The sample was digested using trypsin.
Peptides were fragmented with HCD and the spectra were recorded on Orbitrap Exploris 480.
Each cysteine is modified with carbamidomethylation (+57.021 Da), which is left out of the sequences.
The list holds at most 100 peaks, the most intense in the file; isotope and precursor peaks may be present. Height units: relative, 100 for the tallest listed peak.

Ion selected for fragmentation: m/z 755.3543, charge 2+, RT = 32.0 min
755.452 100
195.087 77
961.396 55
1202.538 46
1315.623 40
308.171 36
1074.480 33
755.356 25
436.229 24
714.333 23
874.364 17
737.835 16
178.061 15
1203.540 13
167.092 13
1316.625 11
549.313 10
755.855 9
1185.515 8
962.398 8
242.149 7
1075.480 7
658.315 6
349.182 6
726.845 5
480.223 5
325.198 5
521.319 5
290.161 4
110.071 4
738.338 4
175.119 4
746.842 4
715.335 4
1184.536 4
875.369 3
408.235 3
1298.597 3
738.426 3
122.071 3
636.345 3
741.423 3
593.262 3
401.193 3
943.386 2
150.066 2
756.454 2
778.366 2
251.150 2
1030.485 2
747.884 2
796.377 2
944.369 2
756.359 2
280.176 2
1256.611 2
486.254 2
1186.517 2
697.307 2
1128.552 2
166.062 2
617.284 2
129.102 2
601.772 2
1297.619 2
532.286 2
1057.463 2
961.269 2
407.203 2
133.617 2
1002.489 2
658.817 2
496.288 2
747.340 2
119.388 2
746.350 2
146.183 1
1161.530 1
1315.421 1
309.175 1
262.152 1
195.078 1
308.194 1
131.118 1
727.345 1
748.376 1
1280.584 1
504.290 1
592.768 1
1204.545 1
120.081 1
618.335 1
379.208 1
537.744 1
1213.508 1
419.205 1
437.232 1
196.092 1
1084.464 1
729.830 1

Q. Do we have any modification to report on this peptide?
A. No modifications to list.

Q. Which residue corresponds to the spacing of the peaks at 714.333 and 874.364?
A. The gap amounts to 160.031; the matching residue is cysteine (C) with carbamidomethylation at residue mass 160.031.

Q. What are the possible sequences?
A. GHLQISCPHMSSR
Match confidence: 99%

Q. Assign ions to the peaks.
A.
195.087: b2
961.396: y8
1202.538: y10
1315.623: y11
308.171: b3
1074.480: y9
755.356: precursor 2+
436.229: b4
714.333: y6
874.364: y7
1203.540: y10 iso1
167.092: a2
1316.625: y11 iso1
549.313: b5
755.855: precursor 2+ iso1
1185.515: y10-NH3
962.398: y8 iso1
242.149: int LQ
1075.480: y9 iso1
658.315: y11 2+
349.182: y3
726.845: y12 2+
480.223: y4
521.319: a5
290.161: b3-H2O
110.071: Imm-H
175.119: y1
746.842: precursor-NH3 2+
715.335: y6 iso1
1184.536: y10-H2O
875.369: y7 iso1
408.235: a4
1298.597: y11-NH3
636.345: b6
593.262: y10-NH3 2+
943.386: y8-H2O
778.366: b7-H2O
251.150: int HL
1030.485: b9
796.377: b7
944.369: y8-NH3
756.359: precursor 2+ iso2
280.176: a3
1186.517: y10-NH3 iso1
697.307: y6-NH3
617.284: y5
601.772: y10 2+
1297.619: y11-H2O
532.286: b5-NH3
1057.463: y9-NH3
1002.489: a9
658.817: y11 2+ iso1
747.340: precursor-NH3 2+ iso1
746.350: precursor-H2O 2+
1161.530: b10
309.175: b3 iso1
262.152: y2
727.345: y12 2+ iso1
592.768: y10-H2O 2+
1204.545: y10 iso2
618.335: b6-H2O
379.208: int HLQ
537.744: y9 2+
419.205: b4-NH3
437.232: b4 iso1
196.092: b2 iso1

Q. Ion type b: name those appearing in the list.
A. b2, b3, b4, b5, b6, b7, b9 and b10.